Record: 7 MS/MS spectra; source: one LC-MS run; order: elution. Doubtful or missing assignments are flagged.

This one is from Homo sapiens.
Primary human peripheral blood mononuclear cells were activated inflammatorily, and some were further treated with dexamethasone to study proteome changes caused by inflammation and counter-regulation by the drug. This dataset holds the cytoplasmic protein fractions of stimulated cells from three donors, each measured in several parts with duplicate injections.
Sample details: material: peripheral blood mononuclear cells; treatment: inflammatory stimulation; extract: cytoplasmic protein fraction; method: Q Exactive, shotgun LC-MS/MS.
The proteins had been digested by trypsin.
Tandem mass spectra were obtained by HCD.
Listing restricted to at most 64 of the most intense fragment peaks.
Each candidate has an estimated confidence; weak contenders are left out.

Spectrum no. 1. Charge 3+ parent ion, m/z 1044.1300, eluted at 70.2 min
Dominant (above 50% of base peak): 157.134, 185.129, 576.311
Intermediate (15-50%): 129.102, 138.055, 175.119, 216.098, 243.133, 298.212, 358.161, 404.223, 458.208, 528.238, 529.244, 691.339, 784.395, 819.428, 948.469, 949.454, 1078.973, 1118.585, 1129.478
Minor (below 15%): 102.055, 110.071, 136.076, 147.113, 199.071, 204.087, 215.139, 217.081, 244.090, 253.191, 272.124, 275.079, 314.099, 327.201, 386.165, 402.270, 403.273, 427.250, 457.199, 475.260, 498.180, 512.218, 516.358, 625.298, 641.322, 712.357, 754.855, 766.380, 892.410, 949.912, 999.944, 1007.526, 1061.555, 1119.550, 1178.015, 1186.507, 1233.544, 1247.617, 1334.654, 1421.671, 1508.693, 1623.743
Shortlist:
  LALEDSENTASTNC(cam)DSSSEGLEKDTATQR isolated at M+1 - 85%
Peak identities:
y1: 175.119
y3: 404.223
y4: 475.260
y5: 576.311
y6: 691.339
y7: 819.428
y8: 948.469
y9: 1061.555
y10: 1118.585
y11: 1247.617
y12: 1334.654
y13: 1421.671
y14: 1508.693
y14++: 754.855
y15: 1623.743
y18++: 999.944
y20++: 1078.973
y21++: 1129.478
y22++: 1186.507
b2: 185.129
b3: 298.212
b4: 427.250
y22-NH3++: 1178.015
a2: 157.134
SE-H2O internal: 199.071
LE-CO internal: 215.139
NT internal: 216.098
SE internal: 217.081
LE internal: 243.133
EN internal: 244.090
NC(cam) internal: 275.079
LED internal: 358.161
imm E: 102.055

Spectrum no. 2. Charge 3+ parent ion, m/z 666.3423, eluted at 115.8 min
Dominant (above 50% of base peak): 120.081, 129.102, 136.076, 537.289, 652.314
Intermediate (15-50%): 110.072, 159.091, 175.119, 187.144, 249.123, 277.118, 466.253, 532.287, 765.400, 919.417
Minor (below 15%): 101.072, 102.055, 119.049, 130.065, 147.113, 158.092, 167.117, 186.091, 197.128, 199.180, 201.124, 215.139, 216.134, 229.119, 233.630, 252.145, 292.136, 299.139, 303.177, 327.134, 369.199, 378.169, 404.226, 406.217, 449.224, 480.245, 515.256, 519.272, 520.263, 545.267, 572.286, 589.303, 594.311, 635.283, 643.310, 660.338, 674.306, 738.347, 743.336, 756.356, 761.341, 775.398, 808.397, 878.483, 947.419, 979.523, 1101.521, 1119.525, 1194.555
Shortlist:
  FETSKYYVTIIDAPGHR - 99%
Peak identities:
y1: 175.119
y3: 369.199
y4: 466.253
y4++: 233.630
y5: 537.289
y6: 652.314
y7: 765.400
y8: 878.483
y9: 979.523
b2: 277.118
b3: 378.169
b6: 756.356
b7: 919.417
b9: 1119.525
y1-NH3: 158.092
y4-NH3: 449.224
y5-NH3: 520.263
y6-NH3: 635.283
b6-H2O: 738.347
b9-H2O: 1101.521
a2: 249.123
p-H2O+++: 660.338
TI-CO internal: 187.144
TI-H2O internal: 197.128
VT internal: 201.124
TI internal: 215.139
SK internal: 216.134
ID internal: 229.119
YY-CO internal: 299.139
YY internal: 327.134
TSKY internal: 480.245
imm E: 102.055
imm H: 110.072
imm F: 120.081
imm Y: 136.076

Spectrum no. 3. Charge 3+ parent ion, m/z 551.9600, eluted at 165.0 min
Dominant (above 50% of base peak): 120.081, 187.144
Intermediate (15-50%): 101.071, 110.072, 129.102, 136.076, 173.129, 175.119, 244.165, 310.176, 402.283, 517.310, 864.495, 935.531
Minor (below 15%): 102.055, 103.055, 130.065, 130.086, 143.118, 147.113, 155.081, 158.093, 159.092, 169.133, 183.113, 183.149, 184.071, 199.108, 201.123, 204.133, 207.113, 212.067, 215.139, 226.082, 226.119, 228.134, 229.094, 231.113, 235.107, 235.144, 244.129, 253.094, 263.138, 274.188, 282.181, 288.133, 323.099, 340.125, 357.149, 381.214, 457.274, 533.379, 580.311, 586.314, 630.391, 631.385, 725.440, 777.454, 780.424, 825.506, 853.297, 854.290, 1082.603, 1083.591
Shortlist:
  TLN(deam)NQFASFIDKVR - 40%
  TLNN(deam)QFASFIDKVR - 35%
  TLNNQ(deam)FASFIDKVR - 15%
  TLNNQFASFIDKVR isolated at M+1 - 5%
Peak identities under the best match:
y1: 175.119
y2: 274.188
y3: 402.283
y4: 517.310
y5: 630.391
y7: 864.495
y8: 935.531
y9: 1082.603
b2: 215.139
y1-NH3: 158.093
a2: 187.144
SF-CO internal: 207.113
SF internal: 235.107
DK internal: 244.129
imm Q: 101.071
imm F: 120.081

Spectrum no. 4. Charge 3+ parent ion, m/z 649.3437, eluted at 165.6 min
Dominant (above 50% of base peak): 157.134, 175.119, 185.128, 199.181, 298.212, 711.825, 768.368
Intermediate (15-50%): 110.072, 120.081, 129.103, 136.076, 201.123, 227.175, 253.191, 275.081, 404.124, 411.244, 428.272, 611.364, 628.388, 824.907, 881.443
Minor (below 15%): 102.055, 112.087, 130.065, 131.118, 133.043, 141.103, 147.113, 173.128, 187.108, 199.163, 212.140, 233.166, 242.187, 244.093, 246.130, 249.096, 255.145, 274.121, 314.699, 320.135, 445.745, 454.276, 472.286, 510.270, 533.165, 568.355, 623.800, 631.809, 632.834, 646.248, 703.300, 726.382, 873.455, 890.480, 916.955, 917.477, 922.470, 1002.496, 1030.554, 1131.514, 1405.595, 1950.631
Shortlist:
  LALIIC(cam)NEEFDSIPRR - 99%
Peak identities:
y1: 175.119
y3: 428.272
y5: 628.388
y5++: 314.699
y7: 890.480
y7++: 445.745
y8++: 510.270
y10++: 631.809
y11++: 711.825
y12++: 768.368
y13++: 824.907
y14++: 881.443
b2: 185.128
b3: 298.212
y3-NH3: 411.244
y5-NH3: 611.364
y6-NH3: 726.382
y7-NH3: 873.455
y8-NH3: 1002.496
a2: 157.134
SI-CO internal: 173.128
LI-CO internal: 199.181
SI internal: 201.123
LI internal: 227.175
NE internal: 244.093
IC(cam) internal: 274.121
C(cam)N internal: 275.081
C(cam)NE internal: 404.124
SIPR internal: 454.276
C(cam)NEE internal: 533.165
imm E: 102.055
imm R-NH3: 112.087
imm F: 120.081
imm C(cam): 133.043

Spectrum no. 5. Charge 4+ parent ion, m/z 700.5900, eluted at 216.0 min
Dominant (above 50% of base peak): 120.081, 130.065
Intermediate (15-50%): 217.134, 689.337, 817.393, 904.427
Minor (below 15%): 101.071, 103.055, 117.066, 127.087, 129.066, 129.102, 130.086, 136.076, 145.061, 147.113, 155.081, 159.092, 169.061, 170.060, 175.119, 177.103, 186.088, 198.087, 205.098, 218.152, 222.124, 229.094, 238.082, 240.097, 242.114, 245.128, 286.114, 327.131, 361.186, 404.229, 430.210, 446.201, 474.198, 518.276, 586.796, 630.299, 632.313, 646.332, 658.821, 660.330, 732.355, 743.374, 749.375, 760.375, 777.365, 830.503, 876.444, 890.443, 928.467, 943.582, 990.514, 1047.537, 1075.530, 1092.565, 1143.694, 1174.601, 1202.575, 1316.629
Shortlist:
  SGPFGQIFRPDNFVFGQSGAGNNWAK isolated at M+1 - 85%
  SGPFGQIFRPDNFVFGQ(deam)SGAGNNWAK - 5%
Either deamidation, or the instrument picked a heavier isotope.
Peak identities under the best match:
y1: 147.113
y2: 218.152
y3: 404.229
y4: 518.276
y5: 632.313
y6: 689.337
y7: 760.375
y8: 817.393
y9: 904.427
b2: 145.061
b3: 242.114
b5: 446.201
b9: 990.514
b12: 1316.629
b12++: 658.821
b13++: 732.355
y1-H2O: 129.102
y1-NH3: 130.086
a2: 117.066
GP-CO internal: 127.087
GA internal: 129.066
GP internal: 155.081
FG-CO internal: 177.103
GQ internal: 186.088
FG internal: 205.098
PF-CO internal: 217.134
NN internal: 229.094
PF internal: 245.128
GNN internal: 286.114
PDN internal: 327.131
NFV internal: 361.186
PFGQ internal: 430.210
PDNF internal: 474.198
imm Q: 101.071
imm F: 120.081
imm W: 159.092

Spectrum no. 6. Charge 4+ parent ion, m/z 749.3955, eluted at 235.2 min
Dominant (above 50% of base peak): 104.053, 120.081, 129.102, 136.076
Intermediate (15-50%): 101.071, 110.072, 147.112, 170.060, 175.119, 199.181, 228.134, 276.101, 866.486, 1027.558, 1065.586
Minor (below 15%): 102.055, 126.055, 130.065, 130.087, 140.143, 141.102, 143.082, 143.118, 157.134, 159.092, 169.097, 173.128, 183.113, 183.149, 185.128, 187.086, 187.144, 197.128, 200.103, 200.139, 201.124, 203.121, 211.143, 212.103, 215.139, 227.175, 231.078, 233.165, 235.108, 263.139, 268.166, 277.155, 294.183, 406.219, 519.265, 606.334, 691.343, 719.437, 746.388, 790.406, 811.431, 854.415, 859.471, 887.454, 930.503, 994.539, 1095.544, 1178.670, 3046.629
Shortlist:
  SGMVQTEAQYKFIYVAIAQFIETTKK - 90%
Peak identities:
y1: 147.112
y5: 606.334
y6: 719.437
y7: 866.486
y8: 994.539
y9: 1065.586
y10: 1178.670
b3: 276.101
y1-H2O: 129.102
y1-NH3: 130.087
imm Q: 101.071
imm E: 102.055
imm M: 104.053
imm F: 120.081
imm Y: 136.076

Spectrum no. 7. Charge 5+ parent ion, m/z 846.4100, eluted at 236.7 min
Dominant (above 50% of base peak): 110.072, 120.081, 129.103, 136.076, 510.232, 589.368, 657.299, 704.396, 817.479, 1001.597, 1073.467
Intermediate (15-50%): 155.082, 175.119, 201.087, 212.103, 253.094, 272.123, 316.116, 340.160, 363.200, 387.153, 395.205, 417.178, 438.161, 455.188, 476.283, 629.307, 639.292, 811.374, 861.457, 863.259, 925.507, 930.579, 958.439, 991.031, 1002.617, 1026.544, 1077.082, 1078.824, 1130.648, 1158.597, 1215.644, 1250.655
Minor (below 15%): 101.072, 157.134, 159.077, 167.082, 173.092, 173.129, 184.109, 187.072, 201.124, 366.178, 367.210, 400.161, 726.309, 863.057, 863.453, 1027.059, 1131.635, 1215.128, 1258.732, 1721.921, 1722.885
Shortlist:
  GSIHDFPGFDPNQDAEALYTAMKGFGSDKEAILDIITSR isolated at M+1 - 35%
  GSIHDFPGFDPN(deam)QDAEALYTAMKGFGSDKEAILDIITSR - 35%
  GSIHDFPGFDPNQ(deam)DAEALYTAMKGFGSDKEAILDIITSR - 20%
Peak identities under the best match:
y1: 175.119
y3: 363.200
y4: 476.283
y5: 589.368
y6: 704.396
y7: 817.479
y9: 1001.597
y10: 1130.648
y11: 1258.732
y16: 1721.921
y16++: 861.457
y17++: 925.507
y18++: 991.031
y19++: 1026.544
y20++: 1077.082
y21++: 1158.597
y22++: 1215.128
y23++: 1250.655
b4: 395.205
b5: 510.232
b6: 657.299
b8: 811.374
b9: 958.439
b10: 1073.467
b6-H2O: 639.292
a4: 367.210
a6: 629.307
PG internal: 155.082
DA-CO internal: 159.077
TA internal: 173.092
SI-CO internal: 173.129
PN-CO internal: 184.109
DA internal: 187.072
AE internal: 201.087
SI internal: 201.124
PN internal: 212.103
HD internal: 253.094
AEA internal: 272.123
DAE internal: 316.116
PNQ internal: 340.160
IHD internal: 366.178
DAEA internal: 387.153
HDF internal: 400.161
DFPG internal: 417.178
DPNQ internal: 455.188
imm Q: 101.072
imm H: 110.072
imm F: 120.081
imm Y: 136.076